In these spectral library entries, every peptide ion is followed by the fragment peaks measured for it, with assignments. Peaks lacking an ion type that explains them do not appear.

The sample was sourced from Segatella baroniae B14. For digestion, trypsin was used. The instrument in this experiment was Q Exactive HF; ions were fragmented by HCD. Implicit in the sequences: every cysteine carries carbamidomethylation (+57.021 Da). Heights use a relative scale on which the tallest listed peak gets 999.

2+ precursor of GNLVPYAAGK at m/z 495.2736
70.066	117	imm. P
72.081	209	imm. V
84.081	141	imm. K-17
86.097	518	imm. L/I
87.056	24	imm. N
129.102	210	y1-18
130.086	50	y1-17
136.076	75	imm. Y
144.077	23	a2
147.113	102	y1
155.045	99	b2-17
172.072	702	b2
186.123	21	y2-18
187.108	24	y2-17
197.128	20	internal VP
204.134	70	y2
228.134	22	internal NL
233.129	81	internal PY-28
257.160	178	a3
261.124	122	internal PY
267.144	23	b3-18
268.129	26	b3-17
275.171	147	y3
285.156	565	b3
303.666	67	y6^2
332.160	173	internal PYA
346.209	157	y4
356.229	27	a4
384.223	28	b4
403.196	144	internal PYAA
460.219	32	internal PYAAG
509.274	77	y5
606.324	999	y6
705.392	174	y7
818.482	34	y8
Posterior probability: 99%

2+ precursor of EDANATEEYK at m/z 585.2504
84.045	237	imm. E-18
84.081	267	imm. K-17
87.056	186	imm. N
88.040	128	imm. D
102.055	244	a1
129.102	377	y1-18
130.086	266	y1-17
136.076	135	imm. Y
147.113	547	y1
186.087	285	internal AN
217.081	186	a2
227.066	423	b2-18
245.077	396	b2
298.103	203	b3-18
310.176	835	y2
360.140	184	internal TEE
412.143	254	b4-18
421.209	314	y3-18
439.219	319	y3
483.183	329	b5-18
550.255	240	y4-18
568.263	544	y4
669.310	999	y5
722.330	190	y6-18
740.346	918	y6
837.366	257	y7-17
854.389	723	y7
908.401	116	y8-17
925.426	410	y8
Posterior probability: 99%

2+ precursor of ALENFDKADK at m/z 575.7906
84.045	35	imm. E-18
84.081	124	imm. K-17
86.097	604	imm. L/I
102.055	67	imm. E
120.081	56	imm. F
129.102	146	y1-18
130.086	100	y1-17
147.113	140	y1
157.134	999	a2
185.128	522	b2
215.139	57	internal LE-28
226.082	40	internal EN-18
243.134	53	internal LE
244.093	71	internal EN
244.130	46	y2-18
262.142	60	y2
314.169	38	b3
315.167	34	y3-18
333.177	101	y3
419.207	37	y7^2
430.193	29	internal DKAD
443.260	31	y4-18
461.272	135	y4
474.725	159	y8-18^2
483.730	90	y8^2
540.272	120	y9^2
559.268	26	y5-17
567.279	31	precursor-17^2
723.367	138	y6
819.396	23	y7-18
837.410	267	y7
948.443	106	y8-18
949.435	116	y8-17
966.453	314	y8
1004.468	29	b9
Posterior probability: 99%